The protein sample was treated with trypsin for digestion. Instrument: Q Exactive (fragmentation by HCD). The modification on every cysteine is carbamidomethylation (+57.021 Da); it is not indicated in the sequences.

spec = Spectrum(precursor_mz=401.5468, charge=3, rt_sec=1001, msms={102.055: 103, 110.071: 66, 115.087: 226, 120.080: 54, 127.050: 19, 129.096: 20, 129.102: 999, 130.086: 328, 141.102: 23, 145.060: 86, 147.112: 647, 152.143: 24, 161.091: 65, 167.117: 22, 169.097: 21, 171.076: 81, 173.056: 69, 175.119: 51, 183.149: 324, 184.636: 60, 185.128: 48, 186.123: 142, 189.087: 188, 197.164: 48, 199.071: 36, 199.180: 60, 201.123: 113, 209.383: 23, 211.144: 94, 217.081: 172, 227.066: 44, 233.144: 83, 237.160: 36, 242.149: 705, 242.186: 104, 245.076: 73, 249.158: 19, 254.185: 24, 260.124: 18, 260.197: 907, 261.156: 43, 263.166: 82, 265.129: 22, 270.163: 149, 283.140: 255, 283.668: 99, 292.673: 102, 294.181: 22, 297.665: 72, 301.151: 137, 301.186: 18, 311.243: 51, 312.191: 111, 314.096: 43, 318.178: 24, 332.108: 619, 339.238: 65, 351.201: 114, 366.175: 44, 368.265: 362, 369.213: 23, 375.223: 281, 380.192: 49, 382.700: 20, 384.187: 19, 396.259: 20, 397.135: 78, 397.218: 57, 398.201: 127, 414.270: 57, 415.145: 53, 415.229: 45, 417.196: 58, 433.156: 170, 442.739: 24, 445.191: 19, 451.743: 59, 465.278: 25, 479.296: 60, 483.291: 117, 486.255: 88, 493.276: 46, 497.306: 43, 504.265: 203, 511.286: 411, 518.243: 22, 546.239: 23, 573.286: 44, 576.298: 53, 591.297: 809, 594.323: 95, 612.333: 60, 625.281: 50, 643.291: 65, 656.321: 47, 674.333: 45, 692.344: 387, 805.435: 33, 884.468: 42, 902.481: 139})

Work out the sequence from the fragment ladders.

Precursor m/z = 401.5468, charge = 3+, neutral mass = 1201.619 Da.

With water plus a proton (19.018) as the starting point, the y ladder from the C-terminus reads:
y1 147.112: +128.094 = K
y2 260.197: +113.085 = L/I
y3 375.223: +115.026 = D
y4 504.265: +129.042 = E
y5 591.297: +87.032 = S
y6 692.344: +101.047 = T
y7 805.435: +113.091 = L/I
y8 902.481: +97.046 = P
Remainder from the last y ion to MH+: 300.14 = a gap, not read here

For the b series, read from the N-terminus and start from a proton (1.007):
b2 173.056: +172.049 = a mass that would fit D + G
b3 301.151: +128.095 = K
b4 398.201: +97.050 = P
b5 511.286: +113.085 = L/I
b6 612.333: +101.047 = T

Result: [172.049 Da]KPLTSEDLK, incomplete where a mass is shown. L is written for L/I.

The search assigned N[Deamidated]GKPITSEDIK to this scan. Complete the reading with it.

N[Deamidated]G accounts for the 172.049 gap (calc. 172.048).
Whole peptide: calculated 1201.619 Da, measured 1201.619.

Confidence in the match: very high, 99%
Identified fragments:
Imm-E	102.055
y1-H2O	129.102
y1-NH3	130.086
a2	145.060
y1	147.112
int. TS-CO	161.091
int. TS-H2O	171.076
b2	173.056
int. PI-CO	183.149
int. GK	186.123
int. TS	189.087
int. SE-H2O	199.071
int. PI	211.144
int. SE	217.081
int. ED-H2O	227.066
y2-H2O	242.186
int. ED	245.076
y2	260.197
b3-H2O	283.140
int. PIT-H2O	294.181
b6-H2O++	297.665
b3	301.151
int. PIT	312.191
int. SED-H2O	314.096
int. SED	332.108
int. KPI	339.238
y3	375.223
b4-H2O	380.192
int. GKPI	396.259
b4	398.201
int. TSED	433.156
y8-H2O++	442.739
int. SEDI	445.191
y8++	451.743
a5	483.291
y4-H2O	486.255
b5-H2O	493.276
y4	504.265
b5	511.286
y5-H2O	573.286
y5	591.297
b6-H2O	594.323
b6	612.333
int. PITSED	643.291
y6-H2O	674.333
y6	692.344
y7	805.435
y8-H2O	884.468
y8	902.481